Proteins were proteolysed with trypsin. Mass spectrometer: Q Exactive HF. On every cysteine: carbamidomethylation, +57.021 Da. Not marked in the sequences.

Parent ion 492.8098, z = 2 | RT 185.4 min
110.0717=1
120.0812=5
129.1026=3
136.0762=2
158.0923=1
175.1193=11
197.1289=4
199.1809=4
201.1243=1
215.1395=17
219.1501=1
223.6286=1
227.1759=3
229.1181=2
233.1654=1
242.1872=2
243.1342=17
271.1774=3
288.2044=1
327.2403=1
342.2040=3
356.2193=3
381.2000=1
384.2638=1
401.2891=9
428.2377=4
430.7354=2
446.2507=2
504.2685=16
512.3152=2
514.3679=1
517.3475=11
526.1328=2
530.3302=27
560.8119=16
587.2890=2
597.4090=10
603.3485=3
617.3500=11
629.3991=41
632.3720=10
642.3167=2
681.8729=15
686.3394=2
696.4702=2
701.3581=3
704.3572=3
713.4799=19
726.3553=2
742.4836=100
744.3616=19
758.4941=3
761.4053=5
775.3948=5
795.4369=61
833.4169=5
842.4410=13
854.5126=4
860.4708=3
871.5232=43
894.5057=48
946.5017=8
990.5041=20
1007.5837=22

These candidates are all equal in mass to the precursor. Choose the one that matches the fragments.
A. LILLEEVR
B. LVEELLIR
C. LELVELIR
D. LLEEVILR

C, peptide LELVELIR.

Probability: 99%
Fragment matches:
- 742.4836: y6
- 871.5232: y7
- 629.3991: y5
- 530.3302: y4
- 243.1342: b2
- 215.1395: a2
- 175.1193: y1
- 401.2891: y3
- 199.1809: int(LI-CO)
- 356.2193: b3
- 227.1759: int(LI)
- 342.2040: int(ELV)
- 271.1774: y2-NH3
- 512.3152: y4-H2O
- 229.1181: int(VE)
- 288.2044: y2
- 201.1243: int(VE-CO)
- 158.0923: y1-NH3
- 384.2638: y3-NH3
Likely interfering peptide: GAVGALLVYDITKR, charge 3, m/z 492.63; its peaks: y4 517.3475, y5 632.3720, y6 795.4369, y7 894.5057, y8 1007.5837